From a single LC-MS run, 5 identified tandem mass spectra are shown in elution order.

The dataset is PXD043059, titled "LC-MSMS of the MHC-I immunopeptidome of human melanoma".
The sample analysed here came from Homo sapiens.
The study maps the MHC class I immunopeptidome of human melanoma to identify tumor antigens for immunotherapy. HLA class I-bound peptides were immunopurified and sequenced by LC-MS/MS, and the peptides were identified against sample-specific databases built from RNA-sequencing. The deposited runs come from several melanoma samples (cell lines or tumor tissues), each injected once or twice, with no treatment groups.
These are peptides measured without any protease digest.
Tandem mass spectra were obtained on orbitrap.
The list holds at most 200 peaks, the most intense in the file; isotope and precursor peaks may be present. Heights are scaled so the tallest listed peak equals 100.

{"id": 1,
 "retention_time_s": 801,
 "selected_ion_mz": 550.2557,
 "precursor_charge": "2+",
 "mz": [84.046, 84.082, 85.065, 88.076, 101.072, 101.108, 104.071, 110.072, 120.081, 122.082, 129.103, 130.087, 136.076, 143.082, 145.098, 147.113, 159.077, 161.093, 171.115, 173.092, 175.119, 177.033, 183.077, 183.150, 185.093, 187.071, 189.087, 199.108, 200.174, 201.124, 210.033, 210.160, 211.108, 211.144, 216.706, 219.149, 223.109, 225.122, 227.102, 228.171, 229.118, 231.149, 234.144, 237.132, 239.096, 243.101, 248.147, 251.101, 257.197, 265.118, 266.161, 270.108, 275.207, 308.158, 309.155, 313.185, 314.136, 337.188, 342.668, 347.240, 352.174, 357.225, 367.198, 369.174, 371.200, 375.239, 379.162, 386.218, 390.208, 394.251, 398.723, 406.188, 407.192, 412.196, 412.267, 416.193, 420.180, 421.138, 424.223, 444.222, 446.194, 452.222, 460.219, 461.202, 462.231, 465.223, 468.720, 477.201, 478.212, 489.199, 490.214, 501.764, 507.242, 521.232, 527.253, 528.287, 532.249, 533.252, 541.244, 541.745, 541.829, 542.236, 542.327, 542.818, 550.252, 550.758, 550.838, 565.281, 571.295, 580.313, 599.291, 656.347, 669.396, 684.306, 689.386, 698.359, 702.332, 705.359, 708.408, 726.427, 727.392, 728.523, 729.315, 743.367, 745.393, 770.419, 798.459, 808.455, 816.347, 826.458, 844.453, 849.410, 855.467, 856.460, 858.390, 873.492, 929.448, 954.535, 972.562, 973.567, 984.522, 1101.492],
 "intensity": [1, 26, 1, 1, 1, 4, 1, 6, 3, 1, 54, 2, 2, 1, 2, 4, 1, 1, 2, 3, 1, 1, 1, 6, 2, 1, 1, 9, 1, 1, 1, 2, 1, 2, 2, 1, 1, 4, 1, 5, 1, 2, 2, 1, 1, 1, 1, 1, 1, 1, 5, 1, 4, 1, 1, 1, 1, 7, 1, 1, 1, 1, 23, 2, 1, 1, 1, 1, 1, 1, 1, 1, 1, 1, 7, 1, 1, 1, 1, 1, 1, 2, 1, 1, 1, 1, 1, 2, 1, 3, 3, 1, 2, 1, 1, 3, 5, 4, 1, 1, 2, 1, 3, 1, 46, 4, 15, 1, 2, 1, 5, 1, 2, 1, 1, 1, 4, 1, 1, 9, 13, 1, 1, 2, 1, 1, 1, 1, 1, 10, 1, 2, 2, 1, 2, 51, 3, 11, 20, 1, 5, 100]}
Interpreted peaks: 84.082 is Imm-K-NH3 | 101.108 is Imm-K | 110.072 is Imm-H | 120.081 is Imm-F | 129.103 is y_1-H2O | 130.087 is y_1-NH3 | 136.076 is Imm-Y | 147.113 is y_1 | 223.109 is a_2 | 234.144 is y_2 | 251.101 is b_2 | 342.668 is y_6-H2O^2+ | 371.200 is y_3 | 468.720 is y_8^2+ | 477.201 is b_8^2+ | 541.244 is precursor-H2O^2+ | 541.745 is precursor-NH3^2+ | 550.252 is precursor^2+ | 550.758 is precursor^2+ isotope | 565.281 is y_5 | 702.332 is y_6 | 729.315 is b_6 | 849.410 is y_7
Rank 1: YSFHGHHSK
Probability correct: 90%
Monoisotopic mass: 1098.4995 Da | Matched intensity: 29% | Backbone bonds with an ion: 7 of 8
Probable second peptide in the scan: KVFGGTVHKK/2 at m/z 550.83, with 228.171 is b_2 | 275.207 is y_2 | 375.239 is b_3 | 412.267 is y_3 | 726.427 is y_7 | 826.458 is b_8 | 873.492 is y_8 | 972.562 is y_9

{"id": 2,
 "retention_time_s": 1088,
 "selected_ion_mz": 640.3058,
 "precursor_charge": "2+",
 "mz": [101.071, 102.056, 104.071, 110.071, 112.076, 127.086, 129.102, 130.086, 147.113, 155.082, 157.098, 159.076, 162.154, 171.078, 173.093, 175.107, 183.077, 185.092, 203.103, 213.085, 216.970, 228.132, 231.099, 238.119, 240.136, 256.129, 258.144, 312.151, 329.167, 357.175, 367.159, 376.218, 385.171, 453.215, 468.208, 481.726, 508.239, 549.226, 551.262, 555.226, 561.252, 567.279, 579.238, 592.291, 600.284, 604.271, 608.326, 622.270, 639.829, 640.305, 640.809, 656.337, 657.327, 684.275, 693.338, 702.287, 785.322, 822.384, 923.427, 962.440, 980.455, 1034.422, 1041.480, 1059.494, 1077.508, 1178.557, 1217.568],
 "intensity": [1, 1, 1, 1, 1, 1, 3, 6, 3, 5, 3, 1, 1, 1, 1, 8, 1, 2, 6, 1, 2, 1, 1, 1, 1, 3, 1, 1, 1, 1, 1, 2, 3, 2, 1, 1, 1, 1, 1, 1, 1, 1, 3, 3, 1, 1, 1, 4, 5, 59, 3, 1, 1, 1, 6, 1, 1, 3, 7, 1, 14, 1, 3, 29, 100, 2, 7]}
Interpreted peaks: 101.071 is Imm-Q | 102.056 is Imm-E | 127.086 is PG-CO internal | 129.102 is y_1-H2O | 130.086 is y_1-NH3 | 147.113 is y_1 | 155.082 is PG internal | 159.076 is GT internal | 175.107 is a_2 | 185.092 is b_2-H2O | 203.103 is b_2 | 213.085 is TE-H2O internal | 231.099 is TE internal | 238.119 is TPG-H2O internal | 256.129 is TPG internal | 258.144 is y_2-NH3 | 357.175 is b_4 | 376.218 is y_3 | 385.171 is PGTE internal | 453.215 is y_8-H2O^2+ | 481.726 is y_9-H2O^2+ | 592.291 is y_5 | 640.305 is precursor^2+ | 640.809 is precursor^2+ isotope | 693.338 is y_6 | 822.384 is y_7 | 923.427 is y_8 | 962.440 is y_9-H2O | 980.455 is y_9 | 1059.494 is y_10-H2O | 1077.508 is y_10 | 1178.557 is y_11
Rank 1: TTPGTETSETQK
Probability correct: 99%
Monoisotopic mass: 1278.5939 Da | Matched intensity: 86% | Backbone bonds with an ion: 9 of 11

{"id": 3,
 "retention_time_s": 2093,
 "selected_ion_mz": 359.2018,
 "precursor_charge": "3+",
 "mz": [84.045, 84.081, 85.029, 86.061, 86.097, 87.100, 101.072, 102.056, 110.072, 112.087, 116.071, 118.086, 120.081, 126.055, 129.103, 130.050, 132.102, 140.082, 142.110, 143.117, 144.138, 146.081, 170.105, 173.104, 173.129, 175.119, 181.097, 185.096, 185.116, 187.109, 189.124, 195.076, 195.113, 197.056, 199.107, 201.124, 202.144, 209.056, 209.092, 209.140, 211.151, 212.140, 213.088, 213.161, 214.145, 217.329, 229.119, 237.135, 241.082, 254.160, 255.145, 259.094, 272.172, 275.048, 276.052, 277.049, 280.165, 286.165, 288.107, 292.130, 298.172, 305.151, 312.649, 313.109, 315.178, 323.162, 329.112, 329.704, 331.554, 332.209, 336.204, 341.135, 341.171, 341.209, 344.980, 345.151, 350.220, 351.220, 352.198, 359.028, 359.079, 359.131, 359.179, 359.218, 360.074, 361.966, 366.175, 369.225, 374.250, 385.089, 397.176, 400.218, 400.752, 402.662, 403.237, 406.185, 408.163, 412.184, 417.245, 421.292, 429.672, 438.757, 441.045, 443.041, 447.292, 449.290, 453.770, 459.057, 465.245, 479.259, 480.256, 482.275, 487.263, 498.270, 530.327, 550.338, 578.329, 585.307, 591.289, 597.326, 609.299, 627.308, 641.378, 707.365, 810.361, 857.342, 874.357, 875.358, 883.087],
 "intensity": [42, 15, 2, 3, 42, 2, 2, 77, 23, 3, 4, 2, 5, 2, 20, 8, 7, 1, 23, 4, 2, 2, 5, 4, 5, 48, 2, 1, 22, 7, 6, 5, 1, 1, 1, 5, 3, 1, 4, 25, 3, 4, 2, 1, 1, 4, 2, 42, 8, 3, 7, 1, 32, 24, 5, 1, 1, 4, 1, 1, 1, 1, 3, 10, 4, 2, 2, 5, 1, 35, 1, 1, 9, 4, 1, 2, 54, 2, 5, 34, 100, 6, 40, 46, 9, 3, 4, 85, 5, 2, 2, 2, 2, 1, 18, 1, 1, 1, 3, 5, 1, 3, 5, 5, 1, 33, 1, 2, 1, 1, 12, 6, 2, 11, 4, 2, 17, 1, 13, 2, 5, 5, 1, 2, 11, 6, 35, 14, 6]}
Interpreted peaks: 84.045 is Imm-E-H2O | 86.097 is Imm-L/I | 87.100 is Imm-L/I isotope | 102.056 is Imm-E | 110.072 is Imm-H | 112.087 is Imm-R-NH3 | 175.119 is y_1 | 185.116 is y_3^2+ | 195.113 is PP internal | 201.124 is VE-CO internal | 209.140 is a_2 | 213.161 is VI internal | 229.119 is VE internal | 237.135 is b_2 | 241.082 is EE-H2O internal | 254.160 is y_2-H2O | 255.145 is y_2-NH3 | 259.094 is EE internal | 272.172 is y_2 | 305.151 is y_5-H2O^2+ | 332.209 is b_3-H2O | 350.220 is b_3 | 351.220 is b_3 isotope | 352.198 is y_3-NH3 | 369.225 is y_3 | 421.292 is a_4 | 449.290 is b_4 | 480.256 is y_4-H2O | 498.270 is y_4 | 550.338 is a_5 | 578.329 is b_5 | 609.299 is y_5-H2O | 627.308 is y_5
Rank 1: HVIVEEPPR
Probability correct: 99%
Monoisotopic mass: 1074.5822 Da | Matched intensity: 50% | Backbone bonds with an ion: 7 of 8

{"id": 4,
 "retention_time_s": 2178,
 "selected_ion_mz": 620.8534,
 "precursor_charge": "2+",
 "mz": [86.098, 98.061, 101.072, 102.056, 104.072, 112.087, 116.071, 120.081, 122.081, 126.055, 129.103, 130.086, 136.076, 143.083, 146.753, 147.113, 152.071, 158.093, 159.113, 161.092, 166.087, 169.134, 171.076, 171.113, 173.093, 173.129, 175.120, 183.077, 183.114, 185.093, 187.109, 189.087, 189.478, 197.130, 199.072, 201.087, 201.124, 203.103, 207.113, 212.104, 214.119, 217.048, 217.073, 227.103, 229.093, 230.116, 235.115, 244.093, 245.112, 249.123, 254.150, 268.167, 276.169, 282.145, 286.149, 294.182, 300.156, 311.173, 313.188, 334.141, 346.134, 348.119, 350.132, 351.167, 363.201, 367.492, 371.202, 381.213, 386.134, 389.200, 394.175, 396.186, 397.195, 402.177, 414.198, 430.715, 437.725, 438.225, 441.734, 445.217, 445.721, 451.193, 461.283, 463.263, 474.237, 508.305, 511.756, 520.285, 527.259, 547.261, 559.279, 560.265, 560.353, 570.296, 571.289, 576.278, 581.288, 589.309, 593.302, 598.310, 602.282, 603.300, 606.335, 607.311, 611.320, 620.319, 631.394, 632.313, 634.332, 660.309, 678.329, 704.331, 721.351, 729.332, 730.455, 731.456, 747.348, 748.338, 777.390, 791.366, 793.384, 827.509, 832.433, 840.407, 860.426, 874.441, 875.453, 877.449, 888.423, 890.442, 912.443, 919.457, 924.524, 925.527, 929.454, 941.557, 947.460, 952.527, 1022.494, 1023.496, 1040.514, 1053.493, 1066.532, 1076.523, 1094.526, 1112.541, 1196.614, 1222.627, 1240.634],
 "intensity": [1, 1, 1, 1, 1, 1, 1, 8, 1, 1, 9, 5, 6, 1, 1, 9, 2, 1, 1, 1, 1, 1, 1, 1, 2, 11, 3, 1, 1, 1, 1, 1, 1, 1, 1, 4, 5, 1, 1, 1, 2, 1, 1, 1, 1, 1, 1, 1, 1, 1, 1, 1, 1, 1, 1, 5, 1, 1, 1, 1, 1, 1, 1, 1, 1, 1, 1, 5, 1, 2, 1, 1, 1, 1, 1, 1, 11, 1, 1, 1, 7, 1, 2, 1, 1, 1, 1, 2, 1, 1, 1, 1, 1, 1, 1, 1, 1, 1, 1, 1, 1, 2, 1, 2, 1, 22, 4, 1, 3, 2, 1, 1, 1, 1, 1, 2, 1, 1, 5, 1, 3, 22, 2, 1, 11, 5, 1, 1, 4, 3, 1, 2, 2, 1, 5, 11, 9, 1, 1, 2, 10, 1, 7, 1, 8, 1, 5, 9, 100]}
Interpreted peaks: 102.056 is a_1 | 112.087 is Imm-R-NH3 | 158.093 is y_1-NH3 | 173.093 is a_2 | 175.120 is y_1 | 183.077 is b_2-H2O | 201.087 is b_2 | 276.169 is y_2 | 282.145 is b_3-H2O | 300.156 is b_3 | 396.186 is b_4-H2O | 414.198 is b_4 | 461.283 is y_4 | 560.353 is y_5 | 593.302 is b_6-NH3 | 631.394 is y_6 | 730.455 is y_7 | 827.509 is y_8 | 924.524 is y_9-NH3 | 925.527 is y_9-NH3 isotope | 941.557 is y_9
Rank 1: EAVNPVAVGKTR
Probability correct: 99%
Monoisotopic mass: 1239.6935 Da | Matched intensity: 15% | Backbone bonds with an ion: 9 of 11
Probable second peptide in the scan: TVYRNPESFK/2 at m/z 620.82, with 147.113 is y_1 | 201.124 is b_2 | 294.182 is y_2 | 381.213 is y_3 | 607.311 is y_5 | 634.332 is b_5 | 721.351 is y_6 | 860.426 is b_7 | 947.460 is b_8 | 1040.514 is y_8 | 1094.526 is b_9

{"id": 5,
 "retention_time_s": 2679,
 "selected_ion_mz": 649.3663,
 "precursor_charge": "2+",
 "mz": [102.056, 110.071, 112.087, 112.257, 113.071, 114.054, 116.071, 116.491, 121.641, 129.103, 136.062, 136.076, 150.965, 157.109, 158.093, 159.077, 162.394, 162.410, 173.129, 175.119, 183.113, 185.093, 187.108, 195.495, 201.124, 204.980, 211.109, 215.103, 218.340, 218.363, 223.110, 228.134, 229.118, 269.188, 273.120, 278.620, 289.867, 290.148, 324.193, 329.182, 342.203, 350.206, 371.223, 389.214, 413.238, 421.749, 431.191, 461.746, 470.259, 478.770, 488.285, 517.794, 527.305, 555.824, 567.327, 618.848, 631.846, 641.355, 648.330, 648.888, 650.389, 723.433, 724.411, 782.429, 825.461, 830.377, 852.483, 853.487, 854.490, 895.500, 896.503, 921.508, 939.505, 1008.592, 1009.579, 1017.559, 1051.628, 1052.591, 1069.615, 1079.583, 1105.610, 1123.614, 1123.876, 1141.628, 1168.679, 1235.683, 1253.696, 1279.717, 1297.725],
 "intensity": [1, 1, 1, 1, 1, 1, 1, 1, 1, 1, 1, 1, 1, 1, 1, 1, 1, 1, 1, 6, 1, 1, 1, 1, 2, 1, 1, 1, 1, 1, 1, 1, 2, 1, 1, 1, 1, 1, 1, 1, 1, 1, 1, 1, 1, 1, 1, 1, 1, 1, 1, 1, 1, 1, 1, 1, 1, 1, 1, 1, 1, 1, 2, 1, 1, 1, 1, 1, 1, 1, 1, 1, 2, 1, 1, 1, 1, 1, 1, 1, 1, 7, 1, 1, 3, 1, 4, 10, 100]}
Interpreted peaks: 102.056 is a_1 | 112.087 is Imm-R-NH3 | 157.109 is y_1-H2O | 158.093 is y_1-NH3 | 175.119 is y_1 | 201.124 is a_2 | 211.109 is b_2-H2O | 229.118 is b_2 | 273.120 is y_2-NH3 | 290.148 is y_2 | 324.193 is b_3-H2O | 342.203 is b_3 | 371.223 is y_6^2+ | 389.214 is y_3 | 413.238 is y_7-NH3^2+ | 421.749 is y_7^2+ | 470.259 is y_8-NH3^2+ | 478.770 is y_8^2+ | 488.285 is y_4 | 723.433 is y_6-H2O | 724.411 is y_6-NH3 | 825.461 is y_7-NH3 | 939.505 is y_8-NH3 | 1008.592 is b_9 | 1052.591 is y_9-NH3 | 1069.615 is y_9 | 1105.610 is b_10-H2O | 1123.614 is b_10 | 1168.679 is y_10 | 1297.725 is precursor
Rank 1: EVINTPRVVDR
Probability correct: 90%
Monoisotopic mass: 1296.7150 Da | Matched intensity: 84% | Backbone bonds with an ion: 9 of 10